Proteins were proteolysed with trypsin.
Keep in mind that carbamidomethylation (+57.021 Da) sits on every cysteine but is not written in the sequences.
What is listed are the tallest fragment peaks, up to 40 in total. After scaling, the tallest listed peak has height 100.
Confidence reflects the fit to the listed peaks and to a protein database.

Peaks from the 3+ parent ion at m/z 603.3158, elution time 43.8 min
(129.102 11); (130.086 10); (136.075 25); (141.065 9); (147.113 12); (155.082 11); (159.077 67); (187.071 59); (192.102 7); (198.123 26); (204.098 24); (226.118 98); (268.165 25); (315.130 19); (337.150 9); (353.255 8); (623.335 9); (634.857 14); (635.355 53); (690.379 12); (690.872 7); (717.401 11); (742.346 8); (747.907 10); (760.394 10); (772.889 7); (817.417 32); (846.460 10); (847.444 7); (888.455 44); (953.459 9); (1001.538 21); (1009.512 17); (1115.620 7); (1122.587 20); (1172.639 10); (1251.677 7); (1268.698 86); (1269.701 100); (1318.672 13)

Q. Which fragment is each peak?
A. y(1)-18 129.102, y(1)-17 130.086, Y immonium 136.075, y(1) 147.113, int(PG) 155.082, a(2) 159.077, b(2) 187.071, int(QP-28) 198.123, int(QP) 226.118, int(PGL) 268.165, b(3) 315.130, y(5) 623.335, y(12)(2+) 634.857, y(6) 760.394, y(7) 817.417, y(8) 888.455, y(9) 1001.538, y(12)-17 1251.677, y(12) 1268.698, y(12) iso1 1269.701

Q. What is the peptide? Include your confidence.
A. DAQPQPGLIAGHAEYIK 0.99

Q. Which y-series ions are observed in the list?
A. y1, y5, y6, y7, y8, y9 and y12.

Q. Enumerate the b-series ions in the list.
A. b2 and b3.

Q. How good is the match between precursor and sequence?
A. Calculated m/z: 603.3161; error: -0.5 ppm.